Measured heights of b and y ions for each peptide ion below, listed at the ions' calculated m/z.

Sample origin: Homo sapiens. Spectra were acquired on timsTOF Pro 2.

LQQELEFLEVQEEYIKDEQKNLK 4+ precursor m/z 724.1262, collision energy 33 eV
[
888.446/100 b7
1141.581/90 y18^2
768.899/75 y12^2
704.378/72 y11^2
741.378/72 b6
882.462/64 y14^2
832.928/62 y13^2
1198.123/53 y19^2
1068.031/38 b17^2
242.150/34 b2
499.251/34 b4
1003.526/32 y16^2
1115.642/30 y9
501.783/29 y8^2
370.208/28 b3
1001.530/26 b8
946.984/26 y15^2
759.436/24 y6
1130.573/22 b9
1278.705/21 y10
374.240/21 y3
1077.060/20 y17^2
1002.558/20 y8
1196.581/18 b19^2
1132.552/17 b18^2
874.463/16 y7
1407.748/16 y11
1536.790/10 y12
612.335/3 b5
]

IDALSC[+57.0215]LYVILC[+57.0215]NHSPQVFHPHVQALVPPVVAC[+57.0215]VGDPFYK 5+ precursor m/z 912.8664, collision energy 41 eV
[
724.866/100 y13^2
554.297/67 y4
500.271/58 b5
825.414/52 y7
1155.550/43 y10
300.155/42 b3
985.445/39 y8
1056.482/39 y9
1351.172/38 b23^2
413.211/33 y7^2
528.745/33 y9^2
413.239/32 b4
578.279/29 y10^2
1165.609/28 y21^2
660.302/28 b6
1148.602/26 b10
1352.707/26 y24^2
726.346/25 y6
936.450/23 b8
880.429/23 b15^2
1288.678/23 y23^2
1301.638/21 b22^2
229.118/21 b2
669.324/21 y5
773.386/20 b7
1035.518/19 b9
1254.619/16 y11
1448.724/16 y13
229.126/15 y3^2
774.400/15 y14^2
1450.720/15 b25^2
493.226/12 y8^2
1556.797/12 b27^2
1351.672/11 y12
1261.686/11 b11
1444.749/8 y26^2
]

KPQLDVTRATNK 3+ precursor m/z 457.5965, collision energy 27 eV
[
621.844/100 y11^2
573.317/81 y10^2
555.817/73 b10^2
505.293/57 b9^2
612.838/48 b11^2
509.288/45 y9^2
395.233/45 y7^2
1145.627/43 y10
589.342/39 y5
681.393/37 b6
904.485/30 y8
467.298/29 b4
1017.569/29 y9
789.458/27 y7
582.325/22 b5
]

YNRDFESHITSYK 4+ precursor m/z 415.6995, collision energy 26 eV
[
498.256/100 y4
278.114/99 b2
611.340/83 y5
1049.443/76 b8
418.219/75 y7^2
549.242/69 b4
525.225/67 b8^2
310.176/66 y2
912.385/66 b7
825.353/58 b6
748.399/41 y6
]

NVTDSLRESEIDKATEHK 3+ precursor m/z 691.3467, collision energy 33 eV
[
929.961/100 y16^2
357.201/79 y6^2
214.119/70 b2
879.437/66 y15^2
414.714/65 y7^2
315.166/61 b3
630.309/58 b6
721.865/54 y12^2
514.262/54 y4
894.934/51 b16^2
413.214/50 y3
622.810/49 b11^2
821.923/48 y14^2
471.256/48 y8^2
579.293/46 y10^2
284.172/41 y2
963.464/40 b17^2
828.421/37 y7
713.394/36 y6
585.299/35 y5
566.267/33 b10^2
915.453/33 b8
1244.612/27 b11
1131.528/21 b10
941.505/15 y8
535.777/5 y9^2
]

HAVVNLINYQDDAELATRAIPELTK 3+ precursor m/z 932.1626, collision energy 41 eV
[
883.939/100 b16^2
1028.610/88 y9
885.965/86 y16^2
248.160/75 y2
587.340/71 y5
727.357/69 b13^2
934.463/63 b17^2
747.451/62 b7
1104.574/55 b20^2
967.497/44 y17^2
634.367/43 b6
1293.692/43 y23^2
1137.602/17 y20^2
861.494/16 b8
1048.032/8 b19^2
1024.557/7 b9
]

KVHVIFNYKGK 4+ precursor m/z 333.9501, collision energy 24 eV
[
365.230/100 b3
332.229/48 y3
495.293/37 y4
724.450/28 b6
756.404/27 y6
609.336/20 y5
464.298/18 b4
]